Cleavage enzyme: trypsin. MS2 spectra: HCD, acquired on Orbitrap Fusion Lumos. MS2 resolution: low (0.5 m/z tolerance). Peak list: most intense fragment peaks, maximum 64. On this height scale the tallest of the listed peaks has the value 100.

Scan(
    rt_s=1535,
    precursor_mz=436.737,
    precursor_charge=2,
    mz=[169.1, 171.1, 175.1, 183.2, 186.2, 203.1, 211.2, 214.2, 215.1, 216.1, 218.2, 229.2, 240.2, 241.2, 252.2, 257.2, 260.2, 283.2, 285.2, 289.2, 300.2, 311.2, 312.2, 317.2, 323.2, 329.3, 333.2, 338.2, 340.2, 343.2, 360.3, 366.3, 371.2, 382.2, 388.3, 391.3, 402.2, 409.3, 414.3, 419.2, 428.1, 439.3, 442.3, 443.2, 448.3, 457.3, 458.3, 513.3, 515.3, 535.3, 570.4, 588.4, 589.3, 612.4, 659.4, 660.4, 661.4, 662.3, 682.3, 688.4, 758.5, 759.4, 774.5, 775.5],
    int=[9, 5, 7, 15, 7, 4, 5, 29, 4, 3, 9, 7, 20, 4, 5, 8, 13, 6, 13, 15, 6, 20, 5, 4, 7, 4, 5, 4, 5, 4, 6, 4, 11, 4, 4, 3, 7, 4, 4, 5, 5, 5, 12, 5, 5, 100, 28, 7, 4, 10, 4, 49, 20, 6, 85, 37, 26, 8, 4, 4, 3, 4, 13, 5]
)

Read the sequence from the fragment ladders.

The precursor ion (m/z 436.737, charge 2+) has a neutral mass of 871.459 Da.

y-ion series, C-terminus onward, starting at 19.018 (water plus a proton):
y2 218.2: +199.2 = a gap that could be A + K/Q
y3 289.2: +71.0 = A
y4 360.3: +71.1 = A
y5 457.3: +97.0 = P
y6 588.4: +131.1 = M
y7 659.4: +71.0 = A
y8 758.5: +99.1 = V
What remains between the final y ion and the whole peptide (MH+)? 114.0 = a gap consistent with N, or G + G

b ions, from the N-terminus, starting at a proton (1.007):
b? 214.2: +213.2 = a gap that could be G + R, or N + V
b? 285.2: +71.0 = A
b? 513.3: +228.1 = a gap that could be D + L/I, or E + V, or M + P, or N + N

Putting the steps together: [gap 114.0]VAMPAA[gap 199.2]. This is not a full sequence.

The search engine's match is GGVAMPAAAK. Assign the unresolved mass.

114.0: GG, 114.043 by calculation
199.2: AK, 199.132 by calculation
The whole peptide comes to 871.459 Da, against 871.459 measured.

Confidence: 0.99
Fragment ions: {"a3": 186.2, "b3": 214.2, "y2": 218.2, "a4": 257.2, "b4": 285.2, "y3": 289.2, "y4-NH3": 343.2, "y4": 360.3, "a5": 388.3, "y5": 457.3, "y5 M+1": 458.3, "b6": 513.3, "y6-H2O": 570.4, "y6": 588.4, "y6 M+1": 589.3, "y7": 659.4, "y7 M+1": 660.4, "y8": 758.5}